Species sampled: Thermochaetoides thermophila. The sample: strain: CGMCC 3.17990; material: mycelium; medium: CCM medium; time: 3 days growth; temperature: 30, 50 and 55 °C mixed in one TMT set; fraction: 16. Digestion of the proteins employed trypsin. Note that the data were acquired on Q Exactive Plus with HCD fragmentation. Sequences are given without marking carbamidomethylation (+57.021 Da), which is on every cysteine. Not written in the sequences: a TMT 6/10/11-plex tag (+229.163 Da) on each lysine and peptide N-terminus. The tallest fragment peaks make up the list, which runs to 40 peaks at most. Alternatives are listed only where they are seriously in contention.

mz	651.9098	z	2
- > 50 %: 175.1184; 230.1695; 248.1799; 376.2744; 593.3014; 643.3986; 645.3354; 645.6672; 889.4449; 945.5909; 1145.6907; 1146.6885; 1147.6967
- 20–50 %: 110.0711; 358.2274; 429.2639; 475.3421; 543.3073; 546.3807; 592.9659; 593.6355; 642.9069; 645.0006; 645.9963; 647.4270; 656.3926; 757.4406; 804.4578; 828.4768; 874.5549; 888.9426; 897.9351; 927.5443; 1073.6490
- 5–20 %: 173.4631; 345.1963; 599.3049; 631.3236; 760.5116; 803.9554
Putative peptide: QANLTAVK [0.99]
Modified residues: only the fixed ones | Monoisotopic mass: 1301.8073 Da | Mass error: -1.7 ppm | Matched intensity: 39% | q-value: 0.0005 | From protein: Putative mitochondrial translation system protein (CTHT_0066440, G0SGI4) | Location: 999-1006 | Species: Chaetomium thermophilum | Precursor neutral mass: 1301.805 Da
Assignments:
230.17,whole tag
376.27,y1
643.40,precursor-NH3++
945.59,y7
358.23,b1
647.43,y4
927.54,b7
828.48,b6
656.39,b4
546.38,y3
543.31,b3
429.26,b2
757.44,b5
874.55,y6
475.34,y2
642.91,precursor-H2O++
760.51,y5